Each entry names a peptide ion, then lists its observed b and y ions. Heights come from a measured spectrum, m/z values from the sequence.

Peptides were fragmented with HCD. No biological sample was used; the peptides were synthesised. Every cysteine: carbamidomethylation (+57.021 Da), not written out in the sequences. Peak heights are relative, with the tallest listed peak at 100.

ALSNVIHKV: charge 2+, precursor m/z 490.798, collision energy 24
118.086	6	y1
185.128	40	b2
246.181	16	y2
272.160	8	b3
383.240	18	y3
386.203	3	b4
398.737	41	y7^2
432.259	8	b8^2
455.279	19	y8^2
485.272	15	b5
496.324	18	y4
595.393	8	y5
598.356	3	b6
709.436	14	y6
735.415	16	b7
796.468	100	y7

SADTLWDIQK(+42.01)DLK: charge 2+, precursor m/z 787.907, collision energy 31
147.113	5	y1
159.076	14	b2
260.197	7	y2
274.103	17	b3
375.151	25	b4
375.224	8	y3
488.235	11	b5
544.293	2	y8^2
545.329	17	y4
673.388	18	y5
674.314	3	b6
786.472	22	y6
901.499	54	y7
1087.578	100	y8
1200.662	18	y9
1301.710	6	y10
1416.737	3	y11

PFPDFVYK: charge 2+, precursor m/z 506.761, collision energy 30
147.113	7	y1
245.128	21	b2
310.176	11	y2
384.700	13	y6^2
409.245	3	y3
457.208	1	b4
458.234	4	y7^2
556.313	10	y4
604.277	2	b5
671.340	4	y5
703.345	1	b6
768.393	100	y6
915.461	13	y7

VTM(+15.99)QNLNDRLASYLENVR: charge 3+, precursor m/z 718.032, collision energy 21
201.123	33	b2
517.273	33	y4
601.303	33	b10^2
630.357	33	y5
636.822	67	b11^2
680.338	17	b12^2
725.376	50	y12^2
781.918	33	y13^2
793.420	33	y6
838.939	50	y14^2
880.452	67	y7
902.969	100	y15^2
951.489	33	y8
976.486	83	y16^2

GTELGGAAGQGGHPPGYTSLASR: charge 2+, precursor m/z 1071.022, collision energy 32
159.076	2	b2
175.119	3	y1
288.119	3	b3
333.188	3	y3
446.272	1	y4
533.304	1	y5
634.352	4	y6
650.326	2	y13^2
742.866	5	y15^2
778.384	6	y16^2
797.415	1	y7
813.903	2	y17^2
842.400	6	b10
854.437	2	y8
870.924	6	y19^2
927.466	6	y20^2
951.489	12	y9
956.443	2	b12
991.988	2	y21^2
1048.542	100	y10
1093.502	37	b13
1185.601	6	y11
1190.555	4	b14
1242.623	4	y12
1299.644	8	y13
1427.703	2	y14
1484.724	7	y15
1555.761	4	y16
1626.798	2	y17
1740.841	4	y19

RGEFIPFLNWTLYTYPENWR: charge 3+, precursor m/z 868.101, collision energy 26
175.119	8	y1
350.692	3	b6^2
351.172	7	y5^2
361.198	3	y2
424.227	2	b7^2
432.704	3	y6^2
475.241	4	y3
480.769	3	b8^2
537.790	3	b9^2
564.759	3	y8^2
603.325	60	b5
621.301	2	y9^2
630.830	18	b10^2
681.354	18	b11^2
701.337	100	y5
737.896	10	b12^2
819.427	10	b13^2
847.446	22	b7
864.400	56	y6
869.951	9	b14^2
960.530	28	b8
965.448	62	y7
1074.573	35	b9
1128.511	65	y8
1241.595	20	y9
1260.652	7	b10
1342.643	15	y10
1361.700	7	b11
1474.784	7	b12

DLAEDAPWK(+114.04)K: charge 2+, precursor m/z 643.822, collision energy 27
147.113	17	y1
229.118	68	b2
300.155	38	b3
389.251	11	y2
429.198	16	b4
494.248	4	y7^2
529.767	30	y8^2
544.225	12	b5
575.330	5	y3
586.309	6	y9^2
615.262	8	b6
672.383	100	y4
743.420	42	y5
858.447	58	y6
987.489	53	y7
1058.526	66	y8
1140.532	4	b9

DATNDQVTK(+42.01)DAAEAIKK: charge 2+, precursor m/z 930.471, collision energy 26
147.113	8	y1
275.208	30	y2
288.119	5	b3
459.329	10	y4
517.189	9	b5
588.372	6	y5
645.247	9	b6
659.409	8	y6
672.380	25	y12^2
729.894	7	y13^2
730.446	32	y7
744.316	29	b7
786.915	24	y14^2
837.439	44	y15^2
872.957	21	y16^2
1015.578	23	y9
1116.626	100	y10
1215.694	49	y11
1272.570	7	b12
1343.753	20	y12
1401.613	7	b13
1458.780	19	y13

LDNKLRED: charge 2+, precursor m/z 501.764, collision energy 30
134.045	6	y1
229.118	19	b2
330.687	4	y5^2
343.161	6	b3
370.724	5	b6^2
387.709	100	y6^2
419.188	20	y3
435.246	9	b7^2
445.222	60	y7^2
532.273	49	y4
584.340	3	b5
660.367	17	y5
774.410	27	y6
889.437	21	y7

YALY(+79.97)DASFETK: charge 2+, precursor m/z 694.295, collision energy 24
147.113	4	y1
235.108	36	b2
248.160	10	y2
348.192	8	b3
377.203	4	y3
524.271	4	y4
577.244	100	y9^2
591.221	7	b4
611.304	9	y5
612.763	27	y10^2
682.341	10	y6
706.248	5	b5
777.286	3	b6
797.368	18	y7
864.318	1	b7
1040.397	36	y8
1140.429	2	b9
1153.481	35	y9
1224.518	7	y10

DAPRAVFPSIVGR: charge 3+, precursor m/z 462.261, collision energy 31
175.119	12	y1
187.071	10	b2
220.616	1	b4^2
232.140	15	y2
256.135	4	b5^2
305.669	3	b6^2
314.692	60	y6^2
331.209	50	y3
379.203	2	b7^2
388.227	2	y7^2
427.730	1	b8^2
440.225	5	b4
444.293	42	y4
511.262	19	b5
531.325	88	y5
551.330	2	y10^2
599.856	43	y11^2
610.331	88	b6
628.378	100	y6
757.399	66	b7
775.446	6	y7
941.484	7	b9

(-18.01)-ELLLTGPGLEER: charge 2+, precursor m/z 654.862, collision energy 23
175.119	2	y1
304.162	6	y2
338.207	37	b3
350.685	3	y6^2
379.196	2	y7^2
429.719	7	y8^2
433.204	11	y3
451.292	25	b4
486.261	16	y9^2
542.803	5	y10^2
546.288	2	y4
552.339	43	b5
603.310	2	y5
609.361	4	b6
700.362	35	y6
757.384	100	y7
763.435	2	b8
858.432	81	y8
971.516	6	y9

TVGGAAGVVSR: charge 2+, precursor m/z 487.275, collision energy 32
175.119	17	y1
201.123	14	b2
258.145	2	b3
262.151	2	y2
361.219	4	y3
517.309	9	y5
588.346	11	y6
659.383	5	y7
716.405	7	y8
773.426	100	y9
872.495	2	y10